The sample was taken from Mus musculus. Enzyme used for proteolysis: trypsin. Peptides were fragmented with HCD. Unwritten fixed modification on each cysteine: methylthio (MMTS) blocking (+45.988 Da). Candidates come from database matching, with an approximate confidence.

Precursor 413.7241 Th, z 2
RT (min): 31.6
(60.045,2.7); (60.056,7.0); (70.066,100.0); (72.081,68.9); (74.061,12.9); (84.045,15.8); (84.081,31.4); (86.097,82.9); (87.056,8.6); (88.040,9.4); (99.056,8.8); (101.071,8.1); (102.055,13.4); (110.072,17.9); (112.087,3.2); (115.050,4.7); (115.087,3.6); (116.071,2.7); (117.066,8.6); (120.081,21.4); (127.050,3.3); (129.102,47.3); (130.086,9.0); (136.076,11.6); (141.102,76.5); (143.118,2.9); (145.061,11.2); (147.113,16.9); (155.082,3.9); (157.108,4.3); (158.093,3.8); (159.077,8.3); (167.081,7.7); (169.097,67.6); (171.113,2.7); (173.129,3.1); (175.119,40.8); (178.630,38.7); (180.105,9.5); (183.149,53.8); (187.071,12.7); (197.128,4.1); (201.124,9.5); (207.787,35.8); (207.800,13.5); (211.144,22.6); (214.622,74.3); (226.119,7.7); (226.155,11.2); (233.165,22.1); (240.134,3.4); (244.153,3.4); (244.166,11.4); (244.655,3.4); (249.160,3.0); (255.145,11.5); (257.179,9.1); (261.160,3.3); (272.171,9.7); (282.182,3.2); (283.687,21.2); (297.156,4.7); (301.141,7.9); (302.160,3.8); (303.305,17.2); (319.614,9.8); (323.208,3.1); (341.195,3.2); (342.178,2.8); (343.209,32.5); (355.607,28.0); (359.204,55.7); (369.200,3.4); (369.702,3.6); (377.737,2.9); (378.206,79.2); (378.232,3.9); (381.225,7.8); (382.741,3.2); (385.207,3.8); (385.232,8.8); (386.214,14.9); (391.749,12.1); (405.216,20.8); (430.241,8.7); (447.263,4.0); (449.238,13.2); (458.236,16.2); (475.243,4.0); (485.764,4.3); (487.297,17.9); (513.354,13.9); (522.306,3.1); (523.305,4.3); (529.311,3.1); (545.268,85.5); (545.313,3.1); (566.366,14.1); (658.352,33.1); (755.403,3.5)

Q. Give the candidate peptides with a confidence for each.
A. APISDAPR
P(correct): 0.99
Other possibilities: -

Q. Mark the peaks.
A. 60.045 -> Imm-S, 70.066 -> Imm-P, 86.097 -> Imm-L/I, 88.040 -> Imm-D, 112.087 -> Imm-R-NH3, 141.102 -> a2, 157.108 -> y1-H2O, 158.093 -> y1-NH3, 169.097 -> b2, 175.119 -> y1, 255.145 -> y2-NH3, 272.171 -> y2, 282.182 -> b3, 343.209 -> y3, 369.200 -> y7-H2O++, 378.206 -> y7++, 458.236 -> y4, 545.268 -> y5, 658.352 -> y6, 755.403 -> y7

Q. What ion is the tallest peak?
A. m/z 70.066 is Imm-P: the immonium ion of proline.

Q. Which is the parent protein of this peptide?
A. INO80 complex subunit D (Ino80d, Q66JY2), residues 267 to 274.